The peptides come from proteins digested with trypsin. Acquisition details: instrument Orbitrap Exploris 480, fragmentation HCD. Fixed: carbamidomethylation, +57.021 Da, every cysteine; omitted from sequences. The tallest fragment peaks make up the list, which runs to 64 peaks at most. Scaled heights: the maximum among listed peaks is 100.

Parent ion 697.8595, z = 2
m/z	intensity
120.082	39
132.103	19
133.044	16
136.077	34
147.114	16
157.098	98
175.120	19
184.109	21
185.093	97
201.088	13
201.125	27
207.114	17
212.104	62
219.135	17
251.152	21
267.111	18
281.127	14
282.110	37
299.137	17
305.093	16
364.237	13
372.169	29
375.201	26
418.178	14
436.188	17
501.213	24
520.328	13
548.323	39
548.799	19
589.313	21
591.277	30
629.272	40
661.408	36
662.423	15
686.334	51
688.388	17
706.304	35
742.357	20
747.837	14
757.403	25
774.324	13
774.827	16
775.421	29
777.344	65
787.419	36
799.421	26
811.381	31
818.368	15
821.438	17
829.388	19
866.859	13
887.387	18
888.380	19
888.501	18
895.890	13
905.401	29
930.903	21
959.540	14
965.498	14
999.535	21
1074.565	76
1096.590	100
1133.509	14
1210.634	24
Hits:
1. SPNPSLLHLCGSL - 0.99
Share of listed intensity explained: 41% | Precursor neutral mass: 1393.704 Da | Residues the ladder does not order: S1-P2, S5-L6, H8-L9, C10-G11
Annotation: 132.10 -> y1 | 219.14 -> y2 | 436.19 -> y4 | 686.33 -> y6 | 799.42 -> y7 | 999.54 -> y9 | 1096.59 -> y10 | 548.80 -> y10++ | 1210.63 -> y11 | 185.09 -> b2 | 299.14 -> b3 | 959.54 -> b9 | 201.13 -> y2-H2O | 418.18 -> y4-H2O | 281.13 -> b3-H2O | 282.11 -> b3-NH3 | 157.10 -> a2 | 305.09 -> internal-CGS | 364.24 -> internal-LLH | 548.32 -> internal-PSLLH | 661.41 -> internal-PSLLHL | 133.04 -> Imm-C(cam)